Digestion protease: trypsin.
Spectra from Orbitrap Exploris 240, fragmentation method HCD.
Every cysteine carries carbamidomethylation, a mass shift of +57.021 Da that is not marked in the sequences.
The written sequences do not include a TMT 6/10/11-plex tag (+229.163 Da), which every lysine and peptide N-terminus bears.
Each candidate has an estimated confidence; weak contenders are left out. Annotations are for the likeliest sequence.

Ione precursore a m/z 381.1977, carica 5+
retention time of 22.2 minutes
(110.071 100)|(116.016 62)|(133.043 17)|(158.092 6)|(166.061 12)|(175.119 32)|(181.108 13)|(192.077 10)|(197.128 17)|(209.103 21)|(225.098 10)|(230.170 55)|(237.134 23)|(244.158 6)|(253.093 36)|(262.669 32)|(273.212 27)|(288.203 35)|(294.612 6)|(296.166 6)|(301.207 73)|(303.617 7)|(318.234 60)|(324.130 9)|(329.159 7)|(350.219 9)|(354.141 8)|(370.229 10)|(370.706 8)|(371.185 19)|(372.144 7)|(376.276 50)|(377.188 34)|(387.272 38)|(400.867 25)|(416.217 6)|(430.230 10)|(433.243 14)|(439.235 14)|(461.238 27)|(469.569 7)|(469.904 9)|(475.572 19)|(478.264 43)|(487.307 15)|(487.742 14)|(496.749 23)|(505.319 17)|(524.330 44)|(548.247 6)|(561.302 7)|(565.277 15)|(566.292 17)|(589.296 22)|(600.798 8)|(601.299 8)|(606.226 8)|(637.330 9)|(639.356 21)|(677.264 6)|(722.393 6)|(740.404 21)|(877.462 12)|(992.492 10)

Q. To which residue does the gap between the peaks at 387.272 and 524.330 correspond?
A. The gap is 137.058, which matches histidine (H), residue mass 137.059.

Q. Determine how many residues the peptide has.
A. It contains 14 residues.

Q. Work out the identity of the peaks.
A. 175.119 y(1) +R; 288.203 y(2) +I; 387.272 y(3) +V; 524.330 y(4) +H; 262.669 y(4)^2; 639.356 y(5) +D; 740.404 y(6) +T; 370.706 y(6)^2; 877.462 y(7) +H; 439.235 y(7)^2; 992.492 y(8) +D; 496.749 y(8)^2; 565.277 y(9)^2 +H; 377.188 y(9)^3; 600.798 y(10)^2 +A; 400.867 y(10)^3; 301.207 b(1) +A; 461.238 b(2) +C; 589.296 b(3) +Q; 158.092 y(1)-NH3; 722.393 y(6)-H2O; 430.230 y(7)-H2O^2; 487.742 y(8)-H2O^2; 273.212 a(1); 433.243 a(2); 561.302 a(3); 181.108 internal-AH-CO; 209.103 internal-AH; 225.098 internal-HD-CO; 237.134 internal-HV; 253.093 internal-HD; 324.130 internal-AHD; 350.219 internal-HVI; 354.141 internal-DHT; 110.071 imm H; 133.043 imm C(cam); 230.170 tag ion; 601.299 y(10)^2+i

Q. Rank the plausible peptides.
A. {"ACQIAHDHTDHVIR": 0.99}